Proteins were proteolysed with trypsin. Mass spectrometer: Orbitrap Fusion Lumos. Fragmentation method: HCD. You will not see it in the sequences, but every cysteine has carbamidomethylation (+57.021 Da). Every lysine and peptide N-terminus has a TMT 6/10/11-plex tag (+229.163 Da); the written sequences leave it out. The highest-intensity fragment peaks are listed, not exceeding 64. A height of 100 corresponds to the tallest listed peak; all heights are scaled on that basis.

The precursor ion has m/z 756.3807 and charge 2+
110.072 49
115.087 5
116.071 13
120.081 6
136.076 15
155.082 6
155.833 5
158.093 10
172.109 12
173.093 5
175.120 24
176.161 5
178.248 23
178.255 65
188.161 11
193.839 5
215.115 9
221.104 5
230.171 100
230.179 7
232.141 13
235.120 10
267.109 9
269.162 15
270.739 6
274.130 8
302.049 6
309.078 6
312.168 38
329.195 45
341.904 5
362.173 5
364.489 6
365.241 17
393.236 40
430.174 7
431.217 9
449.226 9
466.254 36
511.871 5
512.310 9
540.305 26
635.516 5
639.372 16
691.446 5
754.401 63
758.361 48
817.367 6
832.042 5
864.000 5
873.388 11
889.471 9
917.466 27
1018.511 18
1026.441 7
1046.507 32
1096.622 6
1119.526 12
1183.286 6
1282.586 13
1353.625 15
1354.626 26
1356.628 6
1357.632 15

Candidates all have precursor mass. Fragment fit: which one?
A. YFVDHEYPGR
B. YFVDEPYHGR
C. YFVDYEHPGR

C
Ion matches (b and y): 10 for A, 9 for B and 13 for C.

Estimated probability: 99%
Labelled peaks: 110.072 = imm(H); 120.081 = imm(F); 136.076 = imm(Y); 155.082 = internal PG; 158.093 = y1-NH3; 175.120 = y1; 215.115 = y2-NH3; 230.171 = intact tag; 232.141 = y2; 235.120 = internal HP; 267.109 = internal EH; 312.168 = y3-NH3; 329.195 = y3; 362.173 = internal FVD; 365.241 = a1; 393.236 = b1; 430.174 = internal YEH; 449.226 = y4-NH3; 466.254 = y4; 512.310 = a2; 540.305 = b2; 639.372 = b3; 754.401 = b4; 758.361 = y6; 873.388 = y7; 889.471 = a5; 917.466 = b5; 1018.511 = a6; 1046.507 = b6; 1119.526 = y9